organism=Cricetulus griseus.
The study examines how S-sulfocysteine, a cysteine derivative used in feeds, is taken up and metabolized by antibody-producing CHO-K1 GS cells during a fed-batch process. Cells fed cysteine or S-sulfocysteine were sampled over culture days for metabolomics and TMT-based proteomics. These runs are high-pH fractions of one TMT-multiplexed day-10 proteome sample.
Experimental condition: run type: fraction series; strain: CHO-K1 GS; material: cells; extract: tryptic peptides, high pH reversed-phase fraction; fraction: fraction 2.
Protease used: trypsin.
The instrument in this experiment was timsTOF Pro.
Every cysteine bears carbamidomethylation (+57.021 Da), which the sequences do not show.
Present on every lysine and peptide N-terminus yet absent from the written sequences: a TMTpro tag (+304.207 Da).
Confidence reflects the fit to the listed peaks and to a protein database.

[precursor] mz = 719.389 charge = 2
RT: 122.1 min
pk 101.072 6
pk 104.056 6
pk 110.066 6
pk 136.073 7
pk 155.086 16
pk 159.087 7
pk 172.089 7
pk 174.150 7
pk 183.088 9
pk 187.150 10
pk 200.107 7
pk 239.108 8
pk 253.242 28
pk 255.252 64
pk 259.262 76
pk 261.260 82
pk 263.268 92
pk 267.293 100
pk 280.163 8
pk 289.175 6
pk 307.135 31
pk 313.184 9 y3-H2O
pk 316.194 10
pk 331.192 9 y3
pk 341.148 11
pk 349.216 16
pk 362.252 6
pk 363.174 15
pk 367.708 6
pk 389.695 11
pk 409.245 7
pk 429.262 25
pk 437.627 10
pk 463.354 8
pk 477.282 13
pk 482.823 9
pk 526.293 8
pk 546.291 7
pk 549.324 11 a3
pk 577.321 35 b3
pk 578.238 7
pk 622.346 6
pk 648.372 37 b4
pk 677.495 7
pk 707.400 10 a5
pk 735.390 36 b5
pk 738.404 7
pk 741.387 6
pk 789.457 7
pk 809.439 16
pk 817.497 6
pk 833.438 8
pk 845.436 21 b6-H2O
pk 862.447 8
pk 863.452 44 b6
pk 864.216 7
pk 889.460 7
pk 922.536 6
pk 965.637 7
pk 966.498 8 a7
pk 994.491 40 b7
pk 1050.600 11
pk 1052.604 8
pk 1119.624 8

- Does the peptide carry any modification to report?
  No reportable modification.

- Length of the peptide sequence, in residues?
  Residues: 11.

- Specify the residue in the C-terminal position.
  Leucine or isoleucine, L/I.

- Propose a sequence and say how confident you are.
  GNTASQMIQAL
P(correct): 99%
Other candidates: none

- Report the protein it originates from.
  Serpin B6 (LOC100760352, A0A8C2M7B0), residues 68 to 78 (not unique: other genes encoding it, 1).